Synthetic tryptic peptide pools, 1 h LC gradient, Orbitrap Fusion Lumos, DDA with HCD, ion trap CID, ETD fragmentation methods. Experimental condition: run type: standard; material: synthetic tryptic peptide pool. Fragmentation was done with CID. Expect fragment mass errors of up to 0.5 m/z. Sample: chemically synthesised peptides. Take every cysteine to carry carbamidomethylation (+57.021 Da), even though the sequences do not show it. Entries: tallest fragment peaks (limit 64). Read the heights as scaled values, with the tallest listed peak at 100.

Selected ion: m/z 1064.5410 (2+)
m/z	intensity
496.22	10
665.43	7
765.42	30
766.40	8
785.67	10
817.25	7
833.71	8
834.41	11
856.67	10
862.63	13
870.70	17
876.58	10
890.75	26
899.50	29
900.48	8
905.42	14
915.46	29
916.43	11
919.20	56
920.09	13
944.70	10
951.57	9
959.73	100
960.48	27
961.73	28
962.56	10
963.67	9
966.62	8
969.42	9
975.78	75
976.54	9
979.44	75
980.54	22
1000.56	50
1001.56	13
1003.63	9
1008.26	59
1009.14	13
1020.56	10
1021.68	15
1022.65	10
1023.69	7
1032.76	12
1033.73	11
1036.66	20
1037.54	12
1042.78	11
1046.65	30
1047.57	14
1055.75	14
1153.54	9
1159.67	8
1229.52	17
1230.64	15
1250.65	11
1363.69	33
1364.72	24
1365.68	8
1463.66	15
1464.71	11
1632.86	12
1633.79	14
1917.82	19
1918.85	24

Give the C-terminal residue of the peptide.
That is cysteine (C).

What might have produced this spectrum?
LPPPLFPHPYGFPTAFGLC - 99%

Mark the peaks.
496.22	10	y4
665.43	7	b6
765.42	30	y7
766.40	8	y7 isotope
785.67	10	none
817.25	7	b15(2+)
833.71	8	none
834.41	11	none
856.67	10	none
862.63	13	y15(2+)
870.70	17	none
876.58	10	none
890.75	26	none
899.50	29	b8
900.48	8	b8 isotope
905.42	14	none
915.46	29	none
916.43	11	none
919.20	56	b17(2+)
920.09	13	none
944.70	10	none
951.57	9	none
959.73	100	y17(2+)
960.48	27	none
961.73	28	none
962.56	10	none
963.67	9	none
966.62	8	b18-H2O(2+)
969.42	9	y9
975.78	75	b18(2+)
976.54	9	none
979.44	75	none
980.54	22	none
1000.56	50	none
1001.56	13	none
1003.63	9	none
1008.26	59	y18(2+)
1009.14	13	none
1020.56	10	none
1021.68	15	none
1022.65	10	none
1023.69	7	none
1032.76	12	none
1033.73	11	none
1036.66	20	none
1037.54	12	none
1042.78	11	none
1046.65	30	none
1047.57	14	none
1055.75	14	precursor-H2O(2+)
1153.54	9	none
1159.67	8	b10
1229.52	17	y11
1230.64	15	y11 isotope
1250.65	11	none
1363.69	33	b12
1364.72	24	b12 isotope
1365.68	8	none
1463.66	15	y13
1464.71	11	y13 isotope
1632.86	12	b15
1633.79	14	b15 isotope
1917.82	19	y17
1918.85	24	y17 isotope

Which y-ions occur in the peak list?
y4, y7, y9, y11, y13, y15, y17 and y18.

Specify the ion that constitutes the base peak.
The annotation at m/z 959.73 is y17(2+), which stands for the last 17 residues (PPLFPHPYGFPTAFGLC), charge 2+.